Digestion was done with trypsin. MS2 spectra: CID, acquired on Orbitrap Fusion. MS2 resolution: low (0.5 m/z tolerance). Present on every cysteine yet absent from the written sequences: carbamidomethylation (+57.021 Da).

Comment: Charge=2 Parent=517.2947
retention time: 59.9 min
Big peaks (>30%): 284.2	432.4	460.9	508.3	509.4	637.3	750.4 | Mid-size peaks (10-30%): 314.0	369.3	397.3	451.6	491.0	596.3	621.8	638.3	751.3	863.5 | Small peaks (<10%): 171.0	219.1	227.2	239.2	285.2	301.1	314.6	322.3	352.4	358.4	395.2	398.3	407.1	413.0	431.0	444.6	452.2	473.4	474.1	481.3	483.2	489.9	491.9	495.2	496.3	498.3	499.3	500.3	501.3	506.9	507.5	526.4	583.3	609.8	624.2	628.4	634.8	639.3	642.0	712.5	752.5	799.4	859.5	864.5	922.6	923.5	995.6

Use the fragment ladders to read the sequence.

With m/z 517.2947 and charge 2+, the precursor has a neutral mass of 1032.575 Da.

y ladder as read from the C-terminus, with water plus a proton (19.018) as the base:
y2 322.3: +303.3 = maybe F + R, or M(+15.99) + R; order not shown
y(n) 637.3: +315.0 = maybe E + W; order not shown
y(n) 750.4: +113.1 = L/I
y(n) 863.5: +113.1 = L/I
What remains between the final y ion and the whole peptide (MH+)? 170.1 = maybe A + V, or G + L/I; order not shown

b series read N-terminus first; origin at a proton (1.007):
b(n) 284.2: +283.2 = maybe P + W; order not shown
b(n) 397.3: +113.1 = L/I
b(n) 526.4: +129.1 = E
b(n) 583.3: +56.9 = G
b(n) 712.5: +129.2 = E
b(n) 859.5: +147.0 = F
Whole peptide (MH+, less water) minus the last b ion: 156.1 = R

So far the sequence reads <170.1>LLEGEFR, with masses in place of the unread parts. L stands for leucine or isoleucine, which have the same mass.

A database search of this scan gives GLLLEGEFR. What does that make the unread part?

GL accounts for the 170.1 gap (calc. 170.106).
Total: 1032.560 Da calculated, 1032.575 Da from the precursor.

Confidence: 99%
Labelled peaks:
322.3: y2
637.3: y5
750.4: y6
863.5: y7
432.4: y7++
284.2: b3
397.3: b4
526.4: b5
583.3: b6
712.5: b7
859.5: b8
369.3: a4
398.3: b4 isotope
638.3: y5 isotope
751.3: y6 isotope
864.5: y7 isotope